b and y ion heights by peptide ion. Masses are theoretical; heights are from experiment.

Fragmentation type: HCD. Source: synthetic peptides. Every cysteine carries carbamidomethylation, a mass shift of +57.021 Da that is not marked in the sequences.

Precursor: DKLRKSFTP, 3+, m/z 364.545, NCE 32
116.071;100[y1]  217.118;2[y2]  244.129;3[b2]  257.161;1[b4++]  321.208;1[b5++]  357.213;1[b3]  364.724;2[b6++]  438.259;3[b7++]
488.782;4[b8++]  513.314;2[b4]  641.409;1[b5]  728.441;1[b6]  875.510;1[b7]

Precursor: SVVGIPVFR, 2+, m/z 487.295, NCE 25
175.119;1[y1]  187.108;53[b2]  259.658;8[y4++]  286.176;11[b3]  316.200;3[y5++]  322.187;1[y2]  343.198;21[b4]  394.245;9[y7++]
421.256;1[y3]  443.779;1[y8++]  456.282;6[b5]  518.309;100[y4]  553.334;1[b6]  631.393;7[y5]  688.414;54[y6]  787.482;62[y7]

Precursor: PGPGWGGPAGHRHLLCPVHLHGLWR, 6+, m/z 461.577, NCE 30
155.081;56[b2]  175.119;46[y1]  309.156;70[b4]  334.685;60[y5++]  361.198;29[y2]  372.214;9[y9+++]  391.227;28[y6++]  459.756;66[y7++]
509.291;18[y8++]  531.304;83[y4]  552.257;14[b6]  557.817;67[y9++]  598.667;11[y14+++]  609.278;20[b7]  637.832;27[y10++]  644.353;18[y15+++]
663.360;62[y16+++]  668.363;100[y5]  687.039;59[y17+++]  694.374;19[y11++]  719.390;13[y18+++]  745.382;12[b21+++]  745.892;12[b15++]  781.447;43[y6]
918.506;26[y7]  1114.627;11[y9]